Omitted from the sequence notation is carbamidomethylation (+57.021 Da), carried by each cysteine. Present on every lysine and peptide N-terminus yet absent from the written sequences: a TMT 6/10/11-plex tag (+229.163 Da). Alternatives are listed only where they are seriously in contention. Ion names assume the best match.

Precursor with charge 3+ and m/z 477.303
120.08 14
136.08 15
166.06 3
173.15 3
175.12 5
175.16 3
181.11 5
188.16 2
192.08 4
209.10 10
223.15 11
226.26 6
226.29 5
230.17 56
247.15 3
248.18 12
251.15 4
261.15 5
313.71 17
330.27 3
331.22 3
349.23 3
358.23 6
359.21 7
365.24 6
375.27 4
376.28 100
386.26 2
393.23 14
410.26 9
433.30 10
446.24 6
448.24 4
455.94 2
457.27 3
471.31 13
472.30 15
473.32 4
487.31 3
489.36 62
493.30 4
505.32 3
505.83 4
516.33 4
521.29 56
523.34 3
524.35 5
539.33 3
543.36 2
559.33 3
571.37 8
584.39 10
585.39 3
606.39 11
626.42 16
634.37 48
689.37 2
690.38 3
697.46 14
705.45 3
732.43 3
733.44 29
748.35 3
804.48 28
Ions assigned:
376.28,y1 +K
489.36,y2 +I
626.42,y3 +H
313.71,y3(2+)
697.46,y4 +A
349.23,y4(2+)
393.23,b1 +Y
521.29,b2 +Q
634.37,b3 +L
733.44,b4 +V
804.48,b5 +A
365.24,a1
493.30,a2
606.39,a3
705.45,a4
181.11,int(AH-CO)
209.10,int(AH)
223.15,int(HI-CO)
251.15,int(HI)
136.08,immonium Y
230.17,whole tag
Peptide matches:
* YQLVAHIK, 0.99
Formula: C62[13C]8H114N14[15N]2O15
Theoretical neutral mass: 1428.8859 Da
Share of listed intensity explained: 70%
Bonds covered: 7 of 7
Observed mass: 1428.887 Da
Residues whose order the peaks leave open: none

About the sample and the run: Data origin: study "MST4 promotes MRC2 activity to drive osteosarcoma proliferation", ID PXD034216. organism=Homo sapiens. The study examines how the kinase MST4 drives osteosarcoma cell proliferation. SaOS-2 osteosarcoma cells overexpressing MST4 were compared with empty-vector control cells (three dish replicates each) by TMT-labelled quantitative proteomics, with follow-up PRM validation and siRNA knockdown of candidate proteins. Sample details: strain: SaOS-2; material: osteosarcoma cells; tmt mix: MST4 overexpression and empty vector control, three replicates each. Peptides were generated by digestion with trypsin. Acquisition: HCD on Orbitrap Fusion.